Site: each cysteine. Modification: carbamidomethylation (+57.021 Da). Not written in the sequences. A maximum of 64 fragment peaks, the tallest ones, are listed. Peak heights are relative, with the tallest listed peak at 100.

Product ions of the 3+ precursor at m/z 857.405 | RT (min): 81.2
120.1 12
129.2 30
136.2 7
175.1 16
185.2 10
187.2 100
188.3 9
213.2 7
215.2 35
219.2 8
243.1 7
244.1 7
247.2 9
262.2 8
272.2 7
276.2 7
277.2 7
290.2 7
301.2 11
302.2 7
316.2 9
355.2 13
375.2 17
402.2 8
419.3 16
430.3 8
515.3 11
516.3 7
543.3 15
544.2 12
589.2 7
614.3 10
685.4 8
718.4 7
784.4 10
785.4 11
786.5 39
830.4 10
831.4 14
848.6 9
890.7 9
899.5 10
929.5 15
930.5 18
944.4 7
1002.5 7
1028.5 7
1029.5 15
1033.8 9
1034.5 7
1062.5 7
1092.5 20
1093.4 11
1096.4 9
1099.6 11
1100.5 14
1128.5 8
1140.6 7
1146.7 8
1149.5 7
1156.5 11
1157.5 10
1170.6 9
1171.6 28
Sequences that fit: {"TLTGMSSINFSFKPDAYYQPM(ox)R": "fairly confident"}
Modifications: oxidation on M21
Calculated mass: 2569.1981 Da
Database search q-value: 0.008
From protein: Putative tail sheath protein (SPN3US_0256, G5DEZ9)
Position in protein: 247-268
Taxon: Salmonella phage
Precursor neutral mass: 2569.193 Da
Order not fixed by the main ion series: T1-L2, S6-I8, N9-K13, P14-D15, A16-Q19, P20-M21
Peak annotations:
120.1 12 Imm-F
129.2 30 unassigned
136.2 7 Imm-Y
175.1 16 y1
185.2 10 unassigned
187.2 100 a2
188.3 9 unassigned
213.2 7 unassigned
215.2 35 b2
219.2 8 unassigned
243.1 7 unassigned
244.1 7 unassigned
247.2 9 unassigned
262.2 8 unassigned
272.2 7 unassigned
276.2 7 unassigned
277.2 7 unassigned
290.2 7 unassigned
301.2 11 unassigned
302.2 7 unassigned
316.2 9 b3
355.2 13 b4-18
375.2 17 unassigned
402.2 8 y3-17
419.3 16 y3
430.3 8 unassigned
515.3 11 unassigned
516.3 7 unassigned
543.3 15 unassigned
544.2 12 unassigned
589.2 7 unassigned
614.3 10 unassigned
685.4 8 unassigned
718.4 7 unassigned
784.4 10 unassigned
785.4 11 unassigned
786.5 39 y20^3
830.4 10 unassigned
831.4 14 unassigned
848.6 9 unassigned
890.7 9 y14^2
899.5 10 unassigned
929.5 15 unassigned
930.5 18 unassigned
944.4 7 y7
1002.5 7 unassigned
1028.5 7 unassigned
1029.5 15 unassigned
1033.8 9 y17^2
1034.5 7 unassigned
1062.5 7 unassigned
1092.5 20 unassigned
1093.4 11 unassigned
1096.4 9 unassigned
1099.6 11 y18^2
1100.5 14 unassigned
1128.5 8 unassigned
1140.6 7 unassigned
1146.7 8 unassigned
1149.5 7 unassigned
1156.5 11 y9
1157.5 10 unassigned
1170.6 9 unassigned
1171.6 28 unassigned

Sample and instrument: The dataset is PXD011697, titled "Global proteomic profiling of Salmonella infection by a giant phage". Sample origin: Salmonella phage SPN3US. Cleaved with trypsin. MS used: Orbitrap Fusion Lumos. Fragment m/z values are accurate only to about 0.5.